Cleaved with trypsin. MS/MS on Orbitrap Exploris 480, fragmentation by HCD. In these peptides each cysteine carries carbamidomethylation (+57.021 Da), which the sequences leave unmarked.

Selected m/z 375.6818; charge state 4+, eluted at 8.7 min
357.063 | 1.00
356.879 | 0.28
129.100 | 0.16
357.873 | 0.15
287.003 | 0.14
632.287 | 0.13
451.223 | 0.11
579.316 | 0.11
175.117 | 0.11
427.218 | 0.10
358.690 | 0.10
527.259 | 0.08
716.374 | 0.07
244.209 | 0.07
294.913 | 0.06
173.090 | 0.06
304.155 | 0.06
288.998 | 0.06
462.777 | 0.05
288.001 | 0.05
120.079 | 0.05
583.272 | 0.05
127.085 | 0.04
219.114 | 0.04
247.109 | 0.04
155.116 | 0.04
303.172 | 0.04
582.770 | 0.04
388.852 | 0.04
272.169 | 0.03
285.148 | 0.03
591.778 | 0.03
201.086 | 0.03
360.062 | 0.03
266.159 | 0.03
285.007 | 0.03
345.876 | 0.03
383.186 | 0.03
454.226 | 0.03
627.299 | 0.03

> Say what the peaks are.
y1+ 175.117 | y2+ 304.155 | y3+ 451.223 | y4+ 579.316 | y5+ 716.374 | y5++ 358.690 | y6++ 427.218 | y6+++ 285.148 | y8++ 527.259 | y9++ 591.778 | y10++ 627.299 | b2+ 247.109 | y9-H2O++ 582.770 | b4-CH4SO+ 383.186 | b5-CH4SO+ 454.226 | a2+ 219.114 | imm(F) 120.079 | y9-H2O++ M+1 583.272

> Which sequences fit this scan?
{"M[Oxidation]VAEAEHHKFER": "almost certain, 99%"}

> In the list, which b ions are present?
b2.

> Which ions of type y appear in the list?
y1, y2, y3, y4, y5, y6, y8, y9 and y10.

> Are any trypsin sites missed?
The sequence shows 1: after K9.